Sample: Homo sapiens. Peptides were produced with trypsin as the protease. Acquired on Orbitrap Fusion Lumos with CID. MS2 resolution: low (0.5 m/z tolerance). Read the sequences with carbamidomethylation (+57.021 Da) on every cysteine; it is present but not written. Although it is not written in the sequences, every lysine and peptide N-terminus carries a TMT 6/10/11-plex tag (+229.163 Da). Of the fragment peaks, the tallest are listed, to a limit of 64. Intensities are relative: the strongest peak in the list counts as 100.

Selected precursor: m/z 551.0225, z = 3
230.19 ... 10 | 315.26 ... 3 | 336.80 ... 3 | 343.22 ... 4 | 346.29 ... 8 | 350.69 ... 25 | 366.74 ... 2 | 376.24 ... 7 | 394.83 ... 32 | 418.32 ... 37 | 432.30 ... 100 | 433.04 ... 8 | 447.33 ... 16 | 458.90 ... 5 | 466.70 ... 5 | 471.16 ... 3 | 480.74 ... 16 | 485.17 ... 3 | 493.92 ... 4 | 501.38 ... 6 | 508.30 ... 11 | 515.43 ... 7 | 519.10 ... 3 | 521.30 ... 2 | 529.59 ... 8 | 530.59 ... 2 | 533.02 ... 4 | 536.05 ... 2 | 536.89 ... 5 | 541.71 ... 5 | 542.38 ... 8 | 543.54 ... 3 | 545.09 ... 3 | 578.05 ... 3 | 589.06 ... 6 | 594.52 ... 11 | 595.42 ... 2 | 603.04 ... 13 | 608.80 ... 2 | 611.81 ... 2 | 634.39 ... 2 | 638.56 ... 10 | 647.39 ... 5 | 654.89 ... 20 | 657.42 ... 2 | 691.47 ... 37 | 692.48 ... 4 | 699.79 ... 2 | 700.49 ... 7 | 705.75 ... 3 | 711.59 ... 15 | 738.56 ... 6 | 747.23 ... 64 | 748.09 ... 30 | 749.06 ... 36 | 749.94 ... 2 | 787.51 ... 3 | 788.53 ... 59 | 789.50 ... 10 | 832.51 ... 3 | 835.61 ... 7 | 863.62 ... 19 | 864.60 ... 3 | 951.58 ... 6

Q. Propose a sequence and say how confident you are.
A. {"LKYPPFAK": 0.99}

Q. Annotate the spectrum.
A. 315.26: a1, 343.22: b1, 346.29: y4 2+, 350.69: b2 2+, 376.24: y1, 394.83: y5 2+, 432.30: b3 2+, 447.33: y2, 480.74: b4 2+, 529.59: b5 2+, 594.52: y3 or b6-NH3 2+, 603.04: b6 2+, 638.56: b7 2+, 654.89: y7 2+, 691.47: y4, 692.48: y4 isotope, 700.49: b2, 788.53: y5, 789.50: y5 isotope, 835.61: a3, 863.62: b3, 864.60: b3 isotope, 951.58: y6